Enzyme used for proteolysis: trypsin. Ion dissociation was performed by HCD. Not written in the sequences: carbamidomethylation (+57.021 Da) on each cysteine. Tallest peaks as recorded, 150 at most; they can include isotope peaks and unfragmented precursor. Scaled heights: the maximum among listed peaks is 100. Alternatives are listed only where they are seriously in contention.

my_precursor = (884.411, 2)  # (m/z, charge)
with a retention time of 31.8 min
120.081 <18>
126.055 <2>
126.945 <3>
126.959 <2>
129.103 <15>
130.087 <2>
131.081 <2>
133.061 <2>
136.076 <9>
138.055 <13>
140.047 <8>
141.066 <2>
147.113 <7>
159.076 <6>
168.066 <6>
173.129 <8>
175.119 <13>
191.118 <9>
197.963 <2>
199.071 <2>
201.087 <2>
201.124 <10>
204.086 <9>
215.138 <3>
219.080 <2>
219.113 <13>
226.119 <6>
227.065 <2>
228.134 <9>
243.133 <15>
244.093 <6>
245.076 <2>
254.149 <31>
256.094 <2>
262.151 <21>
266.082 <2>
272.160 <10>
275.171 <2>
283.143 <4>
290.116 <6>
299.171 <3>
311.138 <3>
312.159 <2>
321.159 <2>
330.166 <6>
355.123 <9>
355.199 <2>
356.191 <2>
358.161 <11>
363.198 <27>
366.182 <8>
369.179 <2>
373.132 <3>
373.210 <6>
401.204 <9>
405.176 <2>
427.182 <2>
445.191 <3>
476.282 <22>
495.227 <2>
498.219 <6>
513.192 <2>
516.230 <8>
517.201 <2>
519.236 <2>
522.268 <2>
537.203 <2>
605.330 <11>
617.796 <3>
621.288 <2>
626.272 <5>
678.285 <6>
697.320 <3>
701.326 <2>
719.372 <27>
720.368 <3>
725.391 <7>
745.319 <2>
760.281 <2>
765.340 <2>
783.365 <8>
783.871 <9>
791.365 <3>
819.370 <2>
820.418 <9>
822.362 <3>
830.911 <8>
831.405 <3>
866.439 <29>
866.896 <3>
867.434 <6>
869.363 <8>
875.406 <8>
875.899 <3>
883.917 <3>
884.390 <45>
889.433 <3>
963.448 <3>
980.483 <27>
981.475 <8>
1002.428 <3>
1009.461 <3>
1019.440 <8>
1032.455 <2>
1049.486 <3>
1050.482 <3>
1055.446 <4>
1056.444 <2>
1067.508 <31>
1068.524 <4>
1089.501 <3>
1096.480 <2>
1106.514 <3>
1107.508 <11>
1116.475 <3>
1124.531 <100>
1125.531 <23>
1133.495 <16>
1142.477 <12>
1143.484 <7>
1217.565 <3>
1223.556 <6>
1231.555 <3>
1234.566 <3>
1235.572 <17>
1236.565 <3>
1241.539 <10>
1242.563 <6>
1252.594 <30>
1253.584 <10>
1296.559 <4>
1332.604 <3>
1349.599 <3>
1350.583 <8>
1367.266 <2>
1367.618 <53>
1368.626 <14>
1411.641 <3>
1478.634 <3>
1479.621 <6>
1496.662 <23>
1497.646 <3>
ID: ASIEDQGSNFNELTSR
Confidence: 0.99
Mods: none | Calculated mass: 1766.8071 Da | Intensity explained: 60% | Observed mass: 1766.807 Da | Order not shown by the fragments: A1-S2
Assigned peaks: 120.08: imm F, 131.08: a2, 141.07: b2-18, 159.08: b2, 173.13: int(SI-28), 175.12: y1, 201.12: int(SI), 215.14: int(LT), 227.07: int(ED-18), 243.13: int(IE), 244.09: int(DQ), 245.08: int(ED), 254.15: b3-18, 262.15: y2, 272.16: b3, 330.17: int(SIE), 358.16: int(IED), 363.20: y3, 373.21: a4, 401.20: b4, 445.19: int(SIED), 476.28: y4, 498.22: b5-18, 516.23: b5, 605.33: y5, 617.80: y11-18^2, 626.27: b6-18, 719.37: y6, 866.44: y7, 875.41: parent-18^2, 875.90: parent-18^2 M+1, 963.45: y8-17, 980.48: y8, 1067.51: y9, 1106.51: y10-18, 1107.51: y10-17, 1124.53: y10, 1125.53: y10 M+1, 1234.57: y11-18, 1235.57: y11-17, 1236.57: y11-17 M+1, 1252.59: y11, 1349.60: y12-18, 1350.58: y12-17, 1367.62: y12, 1368.63: y12 M+1, 1478.63: y13-18, 1479.62: y13-17, 1496.66: y13